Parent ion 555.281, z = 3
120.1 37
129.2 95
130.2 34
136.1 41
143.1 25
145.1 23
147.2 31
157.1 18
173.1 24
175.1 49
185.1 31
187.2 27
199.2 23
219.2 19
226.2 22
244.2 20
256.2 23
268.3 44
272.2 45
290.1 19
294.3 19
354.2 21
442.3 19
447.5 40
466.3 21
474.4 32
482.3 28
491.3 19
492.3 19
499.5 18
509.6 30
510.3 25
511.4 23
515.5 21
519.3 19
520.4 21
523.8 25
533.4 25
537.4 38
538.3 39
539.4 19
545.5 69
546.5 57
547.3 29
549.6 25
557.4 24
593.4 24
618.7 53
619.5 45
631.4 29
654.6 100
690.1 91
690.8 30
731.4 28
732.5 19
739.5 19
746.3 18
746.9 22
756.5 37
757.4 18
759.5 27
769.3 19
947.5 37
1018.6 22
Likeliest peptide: ATIAAFAASEGHAH(+57.02)PR - 0.90
Mods: carbamidomethylation on H14
Explained intensity: 43%
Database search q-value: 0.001
Protein match: Protein lin-7 homolog (A0A913Y0U6)
Location: 78-93
Species: Exaiptasia diaphana
Measured neutral mass: 1662.821 Da
Order taken from the database: A1-T2, S9-E10, G11-H12
Fragment matches:
120.1 37 Imm-F
129.2 95 ?
130.2 34 ?
136.1 41 ?
143.1 25 ?
145.1 23 a2
147.2 31 ?
157.1 18 y1-H2O
173.1 24 b2
175.1 49 y1
185.1 31 ?
187.2 27 ?
199.2 23 ?
219.2 19 ?
226.2 22 ?
244.2 20 ?
256.2 23 ?
268.3 44 b3-H2O
272.2 45 y2
290.1 19 ?
294.3 19 ?
354.2 21 ?
442.3 19 ?
447.5 40 ?
466.3 21 y3
474.4 32 y8^2
482.3 28 ?
491.3 19 ?
492.3 19 ?
499.5 18 ?
509.6 30 y9^2
510.3 25 ?
511.4 23 ?
515.5 21 ?
519.3 19 y4-H2O
520.4 21 y4-NH3
523.8 25 ?
533.4 25 ?
537.4 38 y4
538.3 39 ?
539.4 19 ?
545.5 69 y10^2
546.5 57 ?
547.3 29 ?
549.6 25 p-H2O^3
557.4 24 b6-H2O
593.4 24 ?
618.7 53 y11^2
619.5 45 ?
631.4 29 ?
654.6 100 y12^2
690.1 91 y13^2
690.8 30 ?
731.4 28 y6
732.5 19 ?
739.5 19 ?
746.3 18 y14^2
746.9 22 ?
756.5 37 ?
757.4 18 ?
759.5 27 ?
769.3 19 ?
947.5 37 y8
1018.6 22 y9

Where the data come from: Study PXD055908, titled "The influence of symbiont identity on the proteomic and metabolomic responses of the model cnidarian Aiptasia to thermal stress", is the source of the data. The origin of the sample is Exaiptasia diaphana. Sample details: material: host tissue fraction (symbionts removed). Enzyme used for proteolysis: trypsin. The mass spectrometer used was Orbitrap Fusion Lumos, with HCD as the fragmentation method. Low-resolution MS/MS; allow 0.5 m/z on fragment masses.